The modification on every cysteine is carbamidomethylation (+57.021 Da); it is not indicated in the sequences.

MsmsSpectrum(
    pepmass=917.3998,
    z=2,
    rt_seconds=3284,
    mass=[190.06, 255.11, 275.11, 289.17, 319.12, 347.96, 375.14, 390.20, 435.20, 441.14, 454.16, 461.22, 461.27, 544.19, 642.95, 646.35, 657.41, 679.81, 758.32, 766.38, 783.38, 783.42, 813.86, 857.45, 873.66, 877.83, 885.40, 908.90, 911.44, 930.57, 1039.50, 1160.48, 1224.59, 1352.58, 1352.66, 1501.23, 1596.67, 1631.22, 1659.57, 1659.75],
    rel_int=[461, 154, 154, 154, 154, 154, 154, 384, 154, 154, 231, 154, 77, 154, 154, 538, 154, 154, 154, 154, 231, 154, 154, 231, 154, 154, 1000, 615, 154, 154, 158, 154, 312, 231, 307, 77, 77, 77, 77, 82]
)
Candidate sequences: {"[Acetyl]-M[Oxidation]EYQGQQQHGQATNR": "good, 90%"}
Mods: acetylation on the N-terminus and oxidation on M1 | Calculated mass: 1832.7860 Da | Explained intensity: 42%
Annotated peaks:
783.38	y7
911.44	y8 +Q
1039.50	y9 +Q
1224.59	y11 +GQ
1352.66	y12 +Q
190.06	b1 +[Acetyl]-M[Oxidation]
813.86	y14-18(2+)
454.16	a3
885.40	p-64(2+)
908.90	p-17(2+)

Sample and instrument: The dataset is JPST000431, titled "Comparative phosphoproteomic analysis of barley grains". Recorded for this sample: organism: Hordeum vulgare; material: seed embryo; extract: phosphopeptide enrichment (HAMMOC). Protease used: trypsin. Instrument = TripleTOF 5600.